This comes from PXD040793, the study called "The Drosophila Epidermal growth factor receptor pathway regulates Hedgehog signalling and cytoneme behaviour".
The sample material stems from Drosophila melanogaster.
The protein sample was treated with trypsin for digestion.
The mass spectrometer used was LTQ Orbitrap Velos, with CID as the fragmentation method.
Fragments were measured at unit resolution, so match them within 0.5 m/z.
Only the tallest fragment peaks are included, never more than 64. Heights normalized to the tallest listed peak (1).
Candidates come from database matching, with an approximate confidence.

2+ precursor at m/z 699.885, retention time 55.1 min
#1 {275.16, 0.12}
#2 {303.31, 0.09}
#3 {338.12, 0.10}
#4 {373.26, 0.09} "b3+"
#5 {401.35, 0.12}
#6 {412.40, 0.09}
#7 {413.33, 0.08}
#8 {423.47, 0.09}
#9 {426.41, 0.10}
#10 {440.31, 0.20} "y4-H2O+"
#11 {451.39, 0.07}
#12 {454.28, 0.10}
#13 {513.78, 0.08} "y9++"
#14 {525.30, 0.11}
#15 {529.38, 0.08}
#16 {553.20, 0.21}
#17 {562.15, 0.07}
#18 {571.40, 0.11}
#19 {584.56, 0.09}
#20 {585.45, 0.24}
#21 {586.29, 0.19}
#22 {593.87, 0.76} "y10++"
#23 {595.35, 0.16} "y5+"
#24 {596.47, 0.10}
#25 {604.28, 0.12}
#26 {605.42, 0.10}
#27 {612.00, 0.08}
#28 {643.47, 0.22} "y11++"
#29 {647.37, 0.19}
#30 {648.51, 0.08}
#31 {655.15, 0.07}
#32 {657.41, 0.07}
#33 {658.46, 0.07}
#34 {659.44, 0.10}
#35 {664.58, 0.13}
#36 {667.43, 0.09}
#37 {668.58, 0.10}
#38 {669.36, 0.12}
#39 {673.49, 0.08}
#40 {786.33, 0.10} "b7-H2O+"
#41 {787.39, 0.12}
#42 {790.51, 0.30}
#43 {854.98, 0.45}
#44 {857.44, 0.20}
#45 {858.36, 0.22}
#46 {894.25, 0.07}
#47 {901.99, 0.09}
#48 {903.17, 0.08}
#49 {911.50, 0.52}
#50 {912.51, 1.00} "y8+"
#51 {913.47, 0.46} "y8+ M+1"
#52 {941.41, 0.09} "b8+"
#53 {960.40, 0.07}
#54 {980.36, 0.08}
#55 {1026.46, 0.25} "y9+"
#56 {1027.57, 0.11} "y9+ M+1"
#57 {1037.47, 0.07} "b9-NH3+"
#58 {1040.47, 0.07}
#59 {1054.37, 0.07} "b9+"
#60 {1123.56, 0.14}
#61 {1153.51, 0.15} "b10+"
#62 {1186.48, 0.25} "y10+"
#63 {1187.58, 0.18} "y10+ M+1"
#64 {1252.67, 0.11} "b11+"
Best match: LVC[+57.0215]NPGYHIVVK
Estimated probability: 99%
Formula: C64H103N17O16S | Calculated monoisotopic mass: 1397.7489 Da